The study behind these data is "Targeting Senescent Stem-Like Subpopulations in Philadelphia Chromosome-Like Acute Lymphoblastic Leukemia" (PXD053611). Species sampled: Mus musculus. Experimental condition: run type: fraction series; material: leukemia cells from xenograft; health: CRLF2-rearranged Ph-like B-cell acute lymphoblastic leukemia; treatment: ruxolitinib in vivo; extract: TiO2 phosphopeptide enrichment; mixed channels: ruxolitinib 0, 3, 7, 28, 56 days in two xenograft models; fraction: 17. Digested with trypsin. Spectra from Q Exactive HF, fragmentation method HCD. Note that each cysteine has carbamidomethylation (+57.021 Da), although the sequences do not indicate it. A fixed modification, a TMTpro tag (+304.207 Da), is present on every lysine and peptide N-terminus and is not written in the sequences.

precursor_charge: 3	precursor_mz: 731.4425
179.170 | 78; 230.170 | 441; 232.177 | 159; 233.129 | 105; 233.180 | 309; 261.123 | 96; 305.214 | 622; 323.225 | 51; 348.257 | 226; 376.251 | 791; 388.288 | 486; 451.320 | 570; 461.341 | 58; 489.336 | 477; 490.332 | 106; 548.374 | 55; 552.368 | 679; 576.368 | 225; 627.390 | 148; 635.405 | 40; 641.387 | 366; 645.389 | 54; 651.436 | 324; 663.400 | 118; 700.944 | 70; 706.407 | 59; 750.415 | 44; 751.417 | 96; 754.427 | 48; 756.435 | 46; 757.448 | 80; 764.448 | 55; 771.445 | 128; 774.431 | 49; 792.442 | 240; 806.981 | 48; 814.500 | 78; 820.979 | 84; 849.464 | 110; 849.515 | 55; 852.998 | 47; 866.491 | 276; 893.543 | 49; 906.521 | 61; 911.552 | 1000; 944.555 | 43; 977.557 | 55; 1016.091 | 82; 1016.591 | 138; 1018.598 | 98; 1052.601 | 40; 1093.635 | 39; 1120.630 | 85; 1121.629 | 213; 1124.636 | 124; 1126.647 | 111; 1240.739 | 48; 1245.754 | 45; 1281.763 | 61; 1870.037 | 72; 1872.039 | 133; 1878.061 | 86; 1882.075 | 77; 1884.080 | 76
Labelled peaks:
233.129 internal PY-28
261.123 internal PY
305.214 tag ion
348.257 a1
376.251 b1
451.320 y1
461.341 a2
489.336 b2
490.332 internal GK
548.374 a3
552.368 y2
576.368 b3
635.405 a4
641.387 b7^2
645.389 b4-18
651.436 y3
663.400 b4
700.944 y7^2
706.407 internal SEGK
764.448 a5
771.445 b9^2
774.431 b5-18
792.442 b5
814.500 y4
820.979 b10^2
849.464 b6
893.543 y5-18
911.552 y5
1281.763 b7
Plausible peptides:
  ALSSEGKPYVTK [99%]
Modifications: only the fixed ones; Calculated mass: 2191.3034 Da; Bond coverage: 11 of 11; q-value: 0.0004; Order not shown by the fragments: none